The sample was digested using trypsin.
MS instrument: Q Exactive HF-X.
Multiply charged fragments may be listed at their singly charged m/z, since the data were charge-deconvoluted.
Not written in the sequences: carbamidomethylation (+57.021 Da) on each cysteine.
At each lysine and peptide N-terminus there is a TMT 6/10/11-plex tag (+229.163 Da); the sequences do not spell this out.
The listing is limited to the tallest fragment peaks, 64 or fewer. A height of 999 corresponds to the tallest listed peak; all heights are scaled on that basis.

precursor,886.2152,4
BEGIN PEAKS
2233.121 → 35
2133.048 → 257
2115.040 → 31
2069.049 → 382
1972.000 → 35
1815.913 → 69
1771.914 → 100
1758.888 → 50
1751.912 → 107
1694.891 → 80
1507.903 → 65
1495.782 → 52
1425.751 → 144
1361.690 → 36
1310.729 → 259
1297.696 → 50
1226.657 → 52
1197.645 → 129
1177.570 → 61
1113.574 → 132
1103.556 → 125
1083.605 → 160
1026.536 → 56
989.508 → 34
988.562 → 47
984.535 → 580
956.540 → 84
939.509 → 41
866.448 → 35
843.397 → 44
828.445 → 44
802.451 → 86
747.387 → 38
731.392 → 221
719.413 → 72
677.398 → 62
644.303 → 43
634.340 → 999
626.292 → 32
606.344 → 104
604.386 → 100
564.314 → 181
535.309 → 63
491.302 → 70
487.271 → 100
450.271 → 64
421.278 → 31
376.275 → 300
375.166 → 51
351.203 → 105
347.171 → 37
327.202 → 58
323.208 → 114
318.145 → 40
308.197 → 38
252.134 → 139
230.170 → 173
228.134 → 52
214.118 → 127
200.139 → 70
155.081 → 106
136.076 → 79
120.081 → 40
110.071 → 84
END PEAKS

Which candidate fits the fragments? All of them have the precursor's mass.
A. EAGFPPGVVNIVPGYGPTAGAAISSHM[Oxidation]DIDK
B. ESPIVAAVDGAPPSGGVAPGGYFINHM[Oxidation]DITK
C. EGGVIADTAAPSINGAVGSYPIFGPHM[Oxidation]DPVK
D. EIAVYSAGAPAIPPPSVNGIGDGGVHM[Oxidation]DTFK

Candidate A. Count the b and y ions that match: 18 for A, 2 for B, 1 for C and 1 for D.

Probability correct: 0.99
Assigned peaks: 110.071: immonium H; 120.081: immonium F; 136.076: immonium Y; 155.081: internal PG; 200.139: internal NI-CO; 214.118: internal VN; 228.134: internal NI; 230.170: intact tag; 252.134: internal PPG; 318.145: internal PGY; 327.202: internal VNI; 351.203: y4-H2O^2+; 375.166: internal PGYG; 376.275: y1; 450.271: internal PPGVV; 487.271: b3; 491.302: y2; 564.314: internal PPGVVN; 604.386: y3; 606.344: a4; 634.340: b4; 719.413: y4; 731.392: b5; 802.451: y5-CH4SO; 828.445: b6; 866.448: y5; 939.509: y6-CH4SO; 956.540: a8; 984.535: b8; 1026.536: y7-CH4SO; 1083.605: b9; 1113.574: y8-CH4SO; 1177.570: y8; 1197.645: b10; 1226.657: y9-CH4SO; 1297.696: y10-CH4SO; 1310.729: b11; 1361.690: y10; 1425.751: y12-CH4SO; 1694.891: y15-CH4SO; 1751.912: y16-CH4SO; 1758.888: y15; 1815.913: y16; 1972.000: y18-CH4SO; 2069.049: y19-CH4SO; 2115.040: y19-H2O; 2133.048: y19